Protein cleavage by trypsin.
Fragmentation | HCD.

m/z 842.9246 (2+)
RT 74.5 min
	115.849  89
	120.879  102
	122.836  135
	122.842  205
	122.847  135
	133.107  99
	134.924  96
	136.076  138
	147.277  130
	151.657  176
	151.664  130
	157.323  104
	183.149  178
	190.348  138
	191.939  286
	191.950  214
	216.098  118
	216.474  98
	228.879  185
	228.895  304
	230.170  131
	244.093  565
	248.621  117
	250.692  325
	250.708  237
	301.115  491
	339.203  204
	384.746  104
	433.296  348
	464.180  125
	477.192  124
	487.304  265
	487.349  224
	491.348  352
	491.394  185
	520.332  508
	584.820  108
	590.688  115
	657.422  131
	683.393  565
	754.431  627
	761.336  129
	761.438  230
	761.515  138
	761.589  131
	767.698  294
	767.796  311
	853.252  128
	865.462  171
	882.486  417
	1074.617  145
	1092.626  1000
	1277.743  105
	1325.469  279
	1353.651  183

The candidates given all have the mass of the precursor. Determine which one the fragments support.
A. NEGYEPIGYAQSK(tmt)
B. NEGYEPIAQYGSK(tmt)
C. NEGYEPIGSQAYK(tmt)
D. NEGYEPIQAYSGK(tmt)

The answer is D. The counts of b and y ions that match are 5 for A, 7 for B, 5 for C and 9 for D.

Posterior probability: 0.99
Identified fragments:
mz,ion
136.076,immonium Y
216.098,a2
230.170,cleaved tag
244.093,b2
301.115,b3
339.203,int PIQ
433.296,y2
464.180,b4
520.332,y3
683.393,y4
754.431,y5
865.462,y6-NH3
882.486,y6
1074.617,y8-H2O
1092.626,y8